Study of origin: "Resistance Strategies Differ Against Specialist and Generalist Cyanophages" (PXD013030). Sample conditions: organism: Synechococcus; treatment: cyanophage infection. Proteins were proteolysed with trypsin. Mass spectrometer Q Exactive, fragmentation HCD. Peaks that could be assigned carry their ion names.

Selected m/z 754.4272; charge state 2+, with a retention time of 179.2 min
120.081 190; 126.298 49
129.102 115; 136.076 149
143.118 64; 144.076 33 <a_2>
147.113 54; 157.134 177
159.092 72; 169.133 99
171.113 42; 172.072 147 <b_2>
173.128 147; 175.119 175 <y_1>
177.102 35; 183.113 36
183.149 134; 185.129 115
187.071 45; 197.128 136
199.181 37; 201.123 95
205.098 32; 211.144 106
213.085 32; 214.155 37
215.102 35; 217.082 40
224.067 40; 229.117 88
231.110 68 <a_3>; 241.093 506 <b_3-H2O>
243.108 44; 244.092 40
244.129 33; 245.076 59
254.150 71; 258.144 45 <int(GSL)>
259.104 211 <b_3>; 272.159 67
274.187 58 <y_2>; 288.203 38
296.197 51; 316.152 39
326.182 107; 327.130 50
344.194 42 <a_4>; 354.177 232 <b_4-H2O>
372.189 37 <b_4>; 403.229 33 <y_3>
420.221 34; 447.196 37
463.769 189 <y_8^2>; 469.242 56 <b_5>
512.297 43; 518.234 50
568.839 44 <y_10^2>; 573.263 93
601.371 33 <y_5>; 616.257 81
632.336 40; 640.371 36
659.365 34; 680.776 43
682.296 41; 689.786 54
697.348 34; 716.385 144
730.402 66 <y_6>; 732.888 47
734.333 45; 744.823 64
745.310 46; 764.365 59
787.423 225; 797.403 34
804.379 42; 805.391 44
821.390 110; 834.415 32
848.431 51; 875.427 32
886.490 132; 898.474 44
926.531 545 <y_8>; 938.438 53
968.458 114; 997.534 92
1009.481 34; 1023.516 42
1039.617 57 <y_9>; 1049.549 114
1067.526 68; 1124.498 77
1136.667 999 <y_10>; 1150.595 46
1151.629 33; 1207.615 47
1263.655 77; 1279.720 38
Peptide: (+57.02)-GGSLPLPVEVVEVR
Match confidence: moderate
Other contenders: none
Precursor neutral mass: 1506.840 Da